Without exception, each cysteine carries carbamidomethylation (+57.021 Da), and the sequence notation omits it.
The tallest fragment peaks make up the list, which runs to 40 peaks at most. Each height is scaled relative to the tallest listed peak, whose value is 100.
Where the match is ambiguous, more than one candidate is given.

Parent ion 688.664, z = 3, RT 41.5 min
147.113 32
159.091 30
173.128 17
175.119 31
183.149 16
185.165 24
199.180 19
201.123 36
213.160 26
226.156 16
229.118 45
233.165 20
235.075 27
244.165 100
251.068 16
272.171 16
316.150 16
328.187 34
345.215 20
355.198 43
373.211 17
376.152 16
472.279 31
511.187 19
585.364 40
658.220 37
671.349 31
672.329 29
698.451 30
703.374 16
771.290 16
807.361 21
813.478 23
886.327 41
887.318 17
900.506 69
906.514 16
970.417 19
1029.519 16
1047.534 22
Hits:
#1 SM(ox)EFM(ox)IDLMSYIVVEPK (probable)
PTMs: oxidation on M2 and oxidation on M5
Calculated monoisotopic mass: 2062.9665 Da
Share of listed intensity explained: 41%
Cleavages seen: 9 of 16
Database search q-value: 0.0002
From protein: Choloylglycine hydrolase/NAAA C-terminal domain-containing protein (PMEA_00025236, A0AAU9XLV9)
Position in protein: 37-53
Explained peaks:
147.113 32 y1
159.091 30 ?
173.128 17 ?
175.119 31 ?
183.149 16 ?
185.165 24 ?
199.180 19 ?
201.123 36 ?
213.160 26 ?
226.156 16 y2-H2O
229.118 45 ?
233.165 20 ?
235.075 27 b2
244.165 100 y2
251.068 16 ?
272.171 16 ?
316.150 16 ?
328.187 34 internal VVE
345.215 20 ?
355.198 43 y3-H2O
373.211 17 y3
376.152 16 internal M(ox)ID
472.279 31 y4
511.187 19 b4
585.364 40 ?
658.220 37 b5
671.349 31 ?
672.329 29 ?
698.451 30 ?
703.374 16 ?
771.290 16 b6
807.361 21 ?
813.478 23 ?
886.327 41 b7
887.318 17 ?
900.506 69 ?
906.514 16 ?
970.417 19 ?
1029.519 16 ?
1047.534 22 y9-H2O

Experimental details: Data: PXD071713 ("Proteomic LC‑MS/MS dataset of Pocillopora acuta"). The sample comes from Pocillopora acuta. Cleaved with trypsin. MS/MS on Q Exactive HF, fragmentation by HCD.